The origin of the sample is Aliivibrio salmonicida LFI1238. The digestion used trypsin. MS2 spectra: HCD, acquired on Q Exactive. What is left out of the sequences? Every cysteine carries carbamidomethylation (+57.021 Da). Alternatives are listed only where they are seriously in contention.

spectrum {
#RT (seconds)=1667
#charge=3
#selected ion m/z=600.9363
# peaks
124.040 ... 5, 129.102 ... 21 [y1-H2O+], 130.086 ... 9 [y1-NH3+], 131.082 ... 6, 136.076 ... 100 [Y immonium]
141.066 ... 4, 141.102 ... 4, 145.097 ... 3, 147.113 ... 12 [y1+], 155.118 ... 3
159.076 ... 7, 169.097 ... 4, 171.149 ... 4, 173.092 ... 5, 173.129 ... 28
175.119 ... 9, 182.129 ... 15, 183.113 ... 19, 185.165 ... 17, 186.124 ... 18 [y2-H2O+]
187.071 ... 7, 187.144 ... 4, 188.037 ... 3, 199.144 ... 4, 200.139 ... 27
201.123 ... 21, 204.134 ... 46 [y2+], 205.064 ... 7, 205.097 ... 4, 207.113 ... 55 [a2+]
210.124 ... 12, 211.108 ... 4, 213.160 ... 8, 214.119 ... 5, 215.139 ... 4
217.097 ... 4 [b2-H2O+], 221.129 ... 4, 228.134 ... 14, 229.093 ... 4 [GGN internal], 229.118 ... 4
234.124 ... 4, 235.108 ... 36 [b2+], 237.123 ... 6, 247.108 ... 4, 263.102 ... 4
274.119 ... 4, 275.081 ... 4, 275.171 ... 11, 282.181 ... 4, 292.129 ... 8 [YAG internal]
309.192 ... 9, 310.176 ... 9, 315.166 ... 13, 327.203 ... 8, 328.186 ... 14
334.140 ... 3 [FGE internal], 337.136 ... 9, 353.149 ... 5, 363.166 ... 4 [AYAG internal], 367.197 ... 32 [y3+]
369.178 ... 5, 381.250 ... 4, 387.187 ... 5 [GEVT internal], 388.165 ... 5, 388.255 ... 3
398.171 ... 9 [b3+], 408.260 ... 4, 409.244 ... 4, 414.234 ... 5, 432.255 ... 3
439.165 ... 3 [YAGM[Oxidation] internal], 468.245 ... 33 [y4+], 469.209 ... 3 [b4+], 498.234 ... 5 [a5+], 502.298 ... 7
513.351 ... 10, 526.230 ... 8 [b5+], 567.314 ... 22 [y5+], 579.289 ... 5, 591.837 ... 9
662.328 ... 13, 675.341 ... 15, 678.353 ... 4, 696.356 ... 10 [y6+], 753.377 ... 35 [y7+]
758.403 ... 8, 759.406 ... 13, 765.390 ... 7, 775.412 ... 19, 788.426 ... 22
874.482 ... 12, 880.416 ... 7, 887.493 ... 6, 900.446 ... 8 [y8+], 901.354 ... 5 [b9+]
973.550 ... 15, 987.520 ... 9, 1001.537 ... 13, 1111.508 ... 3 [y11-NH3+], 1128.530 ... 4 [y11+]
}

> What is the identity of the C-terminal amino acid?
Lysine (K).

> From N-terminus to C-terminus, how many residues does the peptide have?
Residues: 17.

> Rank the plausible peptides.
YAYAGM[Oxidation]GGNFGEVTYGK
P(correct): 99%